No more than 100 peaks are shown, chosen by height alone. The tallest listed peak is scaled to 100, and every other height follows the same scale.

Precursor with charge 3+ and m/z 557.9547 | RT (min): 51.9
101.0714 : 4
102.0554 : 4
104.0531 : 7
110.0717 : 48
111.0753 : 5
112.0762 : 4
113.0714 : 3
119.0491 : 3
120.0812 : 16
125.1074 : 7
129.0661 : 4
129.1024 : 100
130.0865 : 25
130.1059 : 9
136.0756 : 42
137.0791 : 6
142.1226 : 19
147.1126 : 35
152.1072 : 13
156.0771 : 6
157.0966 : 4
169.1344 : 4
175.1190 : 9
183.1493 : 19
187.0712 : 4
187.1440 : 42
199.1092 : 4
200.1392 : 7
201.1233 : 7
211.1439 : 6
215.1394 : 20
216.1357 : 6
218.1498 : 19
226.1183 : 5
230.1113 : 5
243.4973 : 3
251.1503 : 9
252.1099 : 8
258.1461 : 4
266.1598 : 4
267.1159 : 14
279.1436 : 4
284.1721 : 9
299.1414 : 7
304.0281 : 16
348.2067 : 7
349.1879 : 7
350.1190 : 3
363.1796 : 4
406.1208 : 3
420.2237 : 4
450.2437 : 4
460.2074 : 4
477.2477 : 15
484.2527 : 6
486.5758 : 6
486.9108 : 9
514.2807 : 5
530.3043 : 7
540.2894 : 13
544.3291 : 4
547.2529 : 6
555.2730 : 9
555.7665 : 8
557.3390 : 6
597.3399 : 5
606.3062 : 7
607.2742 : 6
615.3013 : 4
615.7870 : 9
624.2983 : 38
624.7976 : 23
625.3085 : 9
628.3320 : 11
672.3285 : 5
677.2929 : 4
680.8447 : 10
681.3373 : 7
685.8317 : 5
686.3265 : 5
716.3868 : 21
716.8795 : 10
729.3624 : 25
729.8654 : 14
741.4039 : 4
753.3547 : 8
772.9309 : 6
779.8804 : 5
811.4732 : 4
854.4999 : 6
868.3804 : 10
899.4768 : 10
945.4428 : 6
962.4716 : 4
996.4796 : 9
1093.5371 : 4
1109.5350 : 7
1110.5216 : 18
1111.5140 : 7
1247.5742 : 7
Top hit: LTPLHNKDEFGAMAK, confident
Mods: none
Calculated monoisotopic mass: 1670.8450 Da
Precursor mass error: -1.6 ppm
Matched intensity: 60%
Bond coverage: 13 of 14
Residues whose order the peaks leave open: E9-F10
Annotated peaks: 101.0714 -> GA-CO internal | 102.0554 -> imm(E) | 104.0531 -> imm(M) | 110.0717 -> imm(H) | 111.0753 -> imm(H) M+1 | 120.0812 -> imm(F) | 129.0661 -> GA internal | 129.1024 -> y1-H2O | 130.0865 -> y1-NH3 | 130.1059 -> y1-H2O M+1 | 147.1126 -> y1 | 183.1493 -> PL-CO internal | 187.1440 -> a2 | 199.1092 -> TP internal | 200.1392 -> y2-H2O | 201.1233 -> y2-NH3 | 211.1439 -> PL internal | 215.1394 -> b2 | 218.1498 -> y2 | 251.1503 -> LH internal | 252.1099 -> HN internal | 349.1879 -> y3 | 420.2237 -> y4 | 477.2477 -> y5 | 486.5758 -> y13+++ | 486.9108 -> y13+++ M+1 | 544.3291 -> b5-H2O | 547.2529 -> y10-NH3++ | 555.7665 -> y10++ | 615.3013 -> y11-H2O++ | 615.7870 -> y11-NH3++ | 624.2983 -> y11++ | 624.7976 -> y11++ M+1 | 672.3285 -> y12-NH3++ | 680.8447 -> y12++ | 729.3624 -> y13++ | 729.8654 -> y13++ M+1 | 753.3547 -> y7 | 779.8804 -> y14++ | 868.3804 -> y8 | 996.4796 -> y9 | 1110.5216 -> y10 | 1247.5742 -> y11

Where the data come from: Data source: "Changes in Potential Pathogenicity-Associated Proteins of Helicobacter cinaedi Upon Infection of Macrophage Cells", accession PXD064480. Source organism: Helicobacter cinaedi CCUG 18818 = ATCC BAA-847. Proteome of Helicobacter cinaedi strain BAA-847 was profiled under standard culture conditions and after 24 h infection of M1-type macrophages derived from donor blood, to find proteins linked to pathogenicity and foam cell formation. Sample conditions: strain: ATCC BAA-847. Proteolysis was carried out with trypsin. The spectra were recorded on Q Exactive HF.